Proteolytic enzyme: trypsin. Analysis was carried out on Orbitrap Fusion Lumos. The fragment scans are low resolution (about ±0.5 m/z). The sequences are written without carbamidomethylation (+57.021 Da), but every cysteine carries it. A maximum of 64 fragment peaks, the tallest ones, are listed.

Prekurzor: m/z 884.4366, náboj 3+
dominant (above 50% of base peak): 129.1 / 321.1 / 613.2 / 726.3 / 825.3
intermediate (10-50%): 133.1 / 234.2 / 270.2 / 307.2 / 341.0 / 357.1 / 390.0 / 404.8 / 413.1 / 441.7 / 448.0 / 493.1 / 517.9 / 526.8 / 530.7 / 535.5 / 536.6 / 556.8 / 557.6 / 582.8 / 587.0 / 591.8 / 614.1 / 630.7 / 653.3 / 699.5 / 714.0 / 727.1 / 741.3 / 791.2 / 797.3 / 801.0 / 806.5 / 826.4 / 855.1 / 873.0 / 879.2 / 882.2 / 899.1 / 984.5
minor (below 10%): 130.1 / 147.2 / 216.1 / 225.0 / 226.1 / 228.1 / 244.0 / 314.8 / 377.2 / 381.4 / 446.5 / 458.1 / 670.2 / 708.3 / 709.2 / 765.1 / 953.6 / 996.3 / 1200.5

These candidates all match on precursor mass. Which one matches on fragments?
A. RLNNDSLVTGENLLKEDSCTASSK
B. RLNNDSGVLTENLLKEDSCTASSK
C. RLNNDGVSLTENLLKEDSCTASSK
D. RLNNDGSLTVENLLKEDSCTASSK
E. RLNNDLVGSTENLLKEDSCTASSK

The answer is E. Tally of matched b and y ions: 17 for A, 17 for B, 17 for C, 17 for D and 21 for E.

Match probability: 99%
Fragment matches: a1 or y1-18 (129.1), y1 (147.2), y2-18 (216.1), y2 (234.2), b2 (270.2), b5^2 (307.2), y3 (321.1), b7^2 (413.1), b8^2 (441.7), y5 (493.1), y10^2 or b15^3 (556.8), b5 (613.2), b5 isotope (614.1), y6 (653.3), y12^2 (670.2), b6-18 (708.3), b6-17 (709.2), b13^2 (714.0), b6 (726.3), b6 isotope (727.1), y14^2 (791.2), b7 (825.3), b7 isotope (826.4), y8 (855.1), b16^2 (899.1), b22-18^2 (1200.5)